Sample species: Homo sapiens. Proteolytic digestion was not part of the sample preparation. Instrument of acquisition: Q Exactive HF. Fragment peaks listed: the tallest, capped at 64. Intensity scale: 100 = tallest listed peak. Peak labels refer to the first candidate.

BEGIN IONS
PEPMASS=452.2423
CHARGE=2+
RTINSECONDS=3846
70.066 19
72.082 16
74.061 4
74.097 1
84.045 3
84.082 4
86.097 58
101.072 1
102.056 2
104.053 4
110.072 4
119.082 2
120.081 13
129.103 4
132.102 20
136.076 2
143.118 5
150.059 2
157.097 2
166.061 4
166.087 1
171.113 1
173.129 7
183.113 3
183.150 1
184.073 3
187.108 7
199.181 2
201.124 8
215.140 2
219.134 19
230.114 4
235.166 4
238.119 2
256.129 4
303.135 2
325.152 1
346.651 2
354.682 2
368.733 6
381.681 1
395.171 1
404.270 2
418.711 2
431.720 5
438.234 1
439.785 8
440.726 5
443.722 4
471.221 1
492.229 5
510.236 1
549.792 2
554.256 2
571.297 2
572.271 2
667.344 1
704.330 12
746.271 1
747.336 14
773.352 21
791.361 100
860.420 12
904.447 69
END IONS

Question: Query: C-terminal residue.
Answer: Leucine or isoleucine, i.e. L/I.

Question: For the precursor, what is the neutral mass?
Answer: 902.470 Da, where the mass equals 2 times (m/z − 1.00728).

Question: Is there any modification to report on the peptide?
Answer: Negative.

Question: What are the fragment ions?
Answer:
* 86.097 = imm L/I
* 132.102 = y1+
* 219.134 = y2+
* 70.066 = imm P
* 201.124 = y2-H2O+
* 74.061 = a1+
* 230.114 = b2+
* 256.129 = int(PGT)
* 84.045 = imm Q-NH3
* 554.256 = b6-H2O+
* 238.119 = int(PGT-H2O)
* 572.271 = b6+
* 667.344 = b7-H2O+
* 101.072 = imm Q
* 471.221 = b5+

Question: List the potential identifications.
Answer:
  TQSPGTLSL: 99%

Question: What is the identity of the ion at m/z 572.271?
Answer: That peak, m/z 572.271, is b6+: the first 6 residues (TQSPGT), charge 1+.

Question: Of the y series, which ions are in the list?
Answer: y1 and y2.